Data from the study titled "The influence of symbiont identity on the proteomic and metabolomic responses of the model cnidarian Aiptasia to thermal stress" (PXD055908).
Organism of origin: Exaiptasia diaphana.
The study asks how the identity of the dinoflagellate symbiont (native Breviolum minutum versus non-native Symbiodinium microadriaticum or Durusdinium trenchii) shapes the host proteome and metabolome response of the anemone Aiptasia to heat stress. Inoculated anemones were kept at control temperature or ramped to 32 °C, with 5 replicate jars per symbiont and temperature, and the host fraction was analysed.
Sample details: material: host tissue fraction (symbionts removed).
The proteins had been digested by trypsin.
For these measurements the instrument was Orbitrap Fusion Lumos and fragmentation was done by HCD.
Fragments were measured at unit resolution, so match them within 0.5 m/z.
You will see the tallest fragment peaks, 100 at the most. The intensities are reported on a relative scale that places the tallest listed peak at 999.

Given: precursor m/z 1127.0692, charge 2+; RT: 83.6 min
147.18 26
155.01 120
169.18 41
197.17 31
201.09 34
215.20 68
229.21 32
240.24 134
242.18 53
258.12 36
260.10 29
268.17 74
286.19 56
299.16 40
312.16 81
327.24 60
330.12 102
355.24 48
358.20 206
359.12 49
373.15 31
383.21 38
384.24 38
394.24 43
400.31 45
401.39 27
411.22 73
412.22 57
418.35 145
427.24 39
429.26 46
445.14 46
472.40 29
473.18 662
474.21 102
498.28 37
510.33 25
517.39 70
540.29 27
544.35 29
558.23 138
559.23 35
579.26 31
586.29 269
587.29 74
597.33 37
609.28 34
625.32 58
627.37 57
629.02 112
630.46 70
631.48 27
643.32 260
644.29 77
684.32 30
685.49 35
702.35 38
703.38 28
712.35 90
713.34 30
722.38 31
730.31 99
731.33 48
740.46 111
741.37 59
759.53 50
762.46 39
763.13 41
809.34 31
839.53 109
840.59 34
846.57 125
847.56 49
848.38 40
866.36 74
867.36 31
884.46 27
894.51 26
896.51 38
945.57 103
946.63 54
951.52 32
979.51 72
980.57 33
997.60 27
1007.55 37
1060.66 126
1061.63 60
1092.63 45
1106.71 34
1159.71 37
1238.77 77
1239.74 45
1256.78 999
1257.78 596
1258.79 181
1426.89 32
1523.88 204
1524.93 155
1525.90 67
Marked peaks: y1 +K 147.18, y4 +GTL 418.35, y5 +V 517.39, y6 +L 630.46, y7 +E 759.53, y8 +S 846.57, y9 +V 945.57, y10 +D 1060.66, y11 +V 1159.71, y12 +P 1256.78, y12(2+) 629.02, y13(2+) +I 685.49, y14 +G 1426.89, y15 +P 1523.88, y15(2+) 762.46, b3 +C[Pyro-carbamidomethyl]DV 358.20, b4 +D 473.18, b5 +L 586.29, b6 +G 643.32, b7 +S 730.31, b9 +PG 884.46, y4-H2O 400.31, y12-H2O 1238.77, b6-H2O 625.32, b7-H2O 712.35, b8-H2O 809.34, b9-H2O 866.36, b10-H2O 979.51, a3 330.12, a4 445.14, a5 558.23, a7 702.35, b3+i 359.12, b4+i 474.21, b5+i 587.29, y6+i 631.48, b6+i 644.29, b7+i 731.33, y8+i 847.56, b9-H2O+i 867.36, y9+i 946.63, b10-H2O+i 980.57, y10+i 1061.63, y12+i 1257.78, y15+i 1524.93
Peptide candidates: {"C[Pyro-carbamidomethyl]DVDLGSPGIPVDVSELVGTLK": 0.70, "none of these": 0.30}